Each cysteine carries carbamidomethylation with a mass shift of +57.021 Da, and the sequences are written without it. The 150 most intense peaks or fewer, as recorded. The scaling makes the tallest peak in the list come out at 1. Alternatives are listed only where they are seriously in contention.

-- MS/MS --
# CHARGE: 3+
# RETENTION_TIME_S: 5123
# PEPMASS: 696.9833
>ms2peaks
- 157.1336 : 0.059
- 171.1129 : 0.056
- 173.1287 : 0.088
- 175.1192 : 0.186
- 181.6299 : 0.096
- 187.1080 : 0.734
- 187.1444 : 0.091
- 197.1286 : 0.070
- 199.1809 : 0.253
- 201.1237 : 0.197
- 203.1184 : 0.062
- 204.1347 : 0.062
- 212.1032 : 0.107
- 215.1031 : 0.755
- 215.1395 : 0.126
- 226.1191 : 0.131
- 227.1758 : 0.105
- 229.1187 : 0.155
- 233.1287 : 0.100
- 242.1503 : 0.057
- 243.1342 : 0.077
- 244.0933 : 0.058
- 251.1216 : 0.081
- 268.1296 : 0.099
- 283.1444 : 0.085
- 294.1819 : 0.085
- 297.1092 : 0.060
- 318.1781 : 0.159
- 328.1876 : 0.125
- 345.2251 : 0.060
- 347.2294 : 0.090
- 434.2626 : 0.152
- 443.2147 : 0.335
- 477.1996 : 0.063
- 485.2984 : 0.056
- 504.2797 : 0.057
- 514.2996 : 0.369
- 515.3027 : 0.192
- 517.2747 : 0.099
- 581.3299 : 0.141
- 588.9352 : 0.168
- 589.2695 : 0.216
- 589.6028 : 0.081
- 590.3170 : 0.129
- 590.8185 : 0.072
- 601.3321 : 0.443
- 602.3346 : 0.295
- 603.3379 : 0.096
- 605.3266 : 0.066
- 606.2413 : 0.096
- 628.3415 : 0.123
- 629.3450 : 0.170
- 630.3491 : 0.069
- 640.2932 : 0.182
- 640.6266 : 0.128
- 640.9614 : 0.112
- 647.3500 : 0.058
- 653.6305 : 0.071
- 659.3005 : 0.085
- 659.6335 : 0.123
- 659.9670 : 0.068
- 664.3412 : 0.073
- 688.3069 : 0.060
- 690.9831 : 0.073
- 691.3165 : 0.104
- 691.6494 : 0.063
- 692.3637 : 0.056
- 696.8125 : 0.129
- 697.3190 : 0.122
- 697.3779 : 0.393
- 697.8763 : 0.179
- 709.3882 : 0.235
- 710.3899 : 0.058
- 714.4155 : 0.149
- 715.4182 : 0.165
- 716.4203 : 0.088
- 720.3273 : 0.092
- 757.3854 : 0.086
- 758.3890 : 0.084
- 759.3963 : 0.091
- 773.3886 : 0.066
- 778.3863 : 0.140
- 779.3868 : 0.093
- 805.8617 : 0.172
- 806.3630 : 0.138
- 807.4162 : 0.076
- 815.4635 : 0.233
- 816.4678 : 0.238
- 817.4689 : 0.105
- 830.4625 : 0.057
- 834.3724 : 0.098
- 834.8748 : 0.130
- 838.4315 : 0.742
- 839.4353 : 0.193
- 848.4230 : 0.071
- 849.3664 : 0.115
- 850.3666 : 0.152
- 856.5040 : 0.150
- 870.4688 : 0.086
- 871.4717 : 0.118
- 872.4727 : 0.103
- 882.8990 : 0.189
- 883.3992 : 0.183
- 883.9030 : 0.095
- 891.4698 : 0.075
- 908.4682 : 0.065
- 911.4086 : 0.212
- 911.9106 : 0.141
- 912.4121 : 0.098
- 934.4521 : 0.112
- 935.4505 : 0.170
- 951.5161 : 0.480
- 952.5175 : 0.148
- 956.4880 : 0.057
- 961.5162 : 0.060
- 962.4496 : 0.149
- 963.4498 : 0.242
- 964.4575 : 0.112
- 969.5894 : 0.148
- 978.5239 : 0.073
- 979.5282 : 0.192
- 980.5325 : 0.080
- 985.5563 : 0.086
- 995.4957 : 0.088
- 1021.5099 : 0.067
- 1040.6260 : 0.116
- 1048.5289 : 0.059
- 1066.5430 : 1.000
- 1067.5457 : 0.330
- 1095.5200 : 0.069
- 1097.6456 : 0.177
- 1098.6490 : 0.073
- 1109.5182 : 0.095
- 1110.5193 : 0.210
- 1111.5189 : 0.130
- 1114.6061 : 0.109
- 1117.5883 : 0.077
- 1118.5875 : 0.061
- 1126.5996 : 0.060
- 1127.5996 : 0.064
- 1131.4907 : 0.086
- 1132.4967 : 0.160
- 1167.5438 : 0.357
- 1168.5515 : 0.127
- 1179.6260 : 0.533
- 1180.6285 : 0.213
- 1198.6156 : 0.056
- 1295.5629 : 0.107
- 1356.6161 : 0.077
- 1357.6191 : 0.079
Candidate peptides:
1. (+42.01)-AGPGPGPGDQDEHYDFLFK [0.90]
Modified residues: acetylation on the N-terminus; Theoretical neutral mass: 2087.9225 Da; Precursor error: +2.7 ppm; Matched intensity: 12%; Bonds covered: 8 of 18; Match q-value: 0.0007; Protein: Ras-related protein Rab-43 (Rab43, A0A3L7H955); Position in protein: 2-20; Precursor neutral mass: 2087.928 Da
Fragment annotation:
ion	m/z
y2	294.1819
y3^2+	204.1347
y13^2+	805.8617
y14^2+	834.3724
y15^2+	882.8990
y16^2+	911.4086
y17^3+	640.2932
y18^3+	659.3005
b3	268.1296
prec-H2O^3+	690.9831
y17^3+ isotope	640.6266
y17^3+ 2nd isotope	640.9614
y18^3+ isotope	659.6335
y18^3+ 2nd isotope	659.9670
prec-H2O^3+ isotope	691.3165
prec-H2O^3+ 2nd isotope	691.6494
y13^2+ isotope	806.3630
y14^2+ isotope	834.8748
y15^2+ isotope	883.3992
y15^2+ 2nd isotope	883.9030
y16^2+ isotope	911.9106
y16^2+ 2nd isotope	912.4121
Probably co-isolated: DKPTYDEIFYTLSPVNGK/3 at m/z 696.35, with y3 318.1781, y5 514.2996, y6 601.3321, y7 714.4155, y8 815.4635, b7 849.3664, b8 962.4496, y9 978.5239, b9 1109.5182

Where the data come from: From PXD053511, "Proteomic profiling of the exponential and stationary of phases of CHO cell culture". Taxon: Cricetulus griseus. The sample: strain: CHO-K1GS (non-antibody producing); material: cell pellet; medium: CD FortiCHO with 4 mM L-glutamine; treatment: cycloheximide before harvest; dose: 100 µg/ml for 5 min; time: 96 h (exponential phase). Proteins were cut into peptides with trypsin. The instrument was Orbitrap Eclipse, and the fragmentation method was HCD.